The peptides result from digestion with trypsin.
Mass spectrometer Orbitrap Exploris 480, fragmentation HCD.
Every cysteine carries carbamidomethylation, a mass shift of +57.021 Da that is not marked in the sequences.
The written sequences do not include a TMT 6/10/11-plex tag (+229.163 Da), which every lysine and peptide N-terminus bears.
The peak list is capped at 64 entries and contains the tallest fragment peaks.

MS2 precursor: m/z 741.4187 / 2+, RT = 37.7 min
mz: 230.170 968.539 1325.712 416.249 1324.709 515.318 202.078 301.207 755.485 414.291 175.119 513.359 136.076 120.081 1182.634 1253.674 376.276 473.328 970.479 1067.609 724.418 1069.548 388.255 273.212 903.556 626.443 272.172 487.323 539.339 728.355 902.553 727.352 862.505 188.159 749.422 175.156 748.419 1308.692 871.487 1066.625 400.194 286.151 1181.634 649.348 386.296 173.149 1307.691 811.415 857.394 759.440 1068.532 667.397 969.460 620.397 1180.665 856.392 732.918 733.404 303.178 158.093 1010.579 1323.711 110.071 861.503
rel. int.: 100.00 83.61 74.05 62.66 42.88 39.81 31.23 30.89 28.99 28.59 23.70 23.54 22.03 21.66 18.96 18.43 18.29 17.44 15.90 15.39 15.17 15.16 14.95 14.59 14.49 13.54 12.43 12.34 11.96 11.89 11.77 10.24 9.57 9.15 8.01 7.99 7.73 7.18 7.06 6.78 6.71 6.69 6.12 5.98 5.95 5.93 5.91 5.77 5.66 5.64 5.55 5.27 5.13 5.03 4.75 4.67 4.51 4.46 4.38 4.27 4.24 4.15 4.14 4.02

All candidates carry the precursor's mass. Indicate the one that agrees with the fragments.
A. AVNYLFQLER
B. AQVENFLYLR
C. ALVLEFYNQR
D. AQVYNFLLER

Choice C, ALVLEFYNQR.

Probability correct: 99%
Peak labels: 175.119 -> y1, 303.178 -> y2, 727.352 -> y5, 856.392 -> y6, 1181.634 -> y9, 301.207 -> b1, 414.291 -> b2, 513.359 -> b3, 626.443 -> b4, 755.485 -> b5, 902.553 -> b6, 158.093 -> y1-NH3, 286.151 -> y2-NH3, 400.194 -> y3-NH3, 273.212 -> a1, 386.296 -> a2, 120.081 -> imm. F, 136.076 -> imm. Y, 230.170 -> tag ion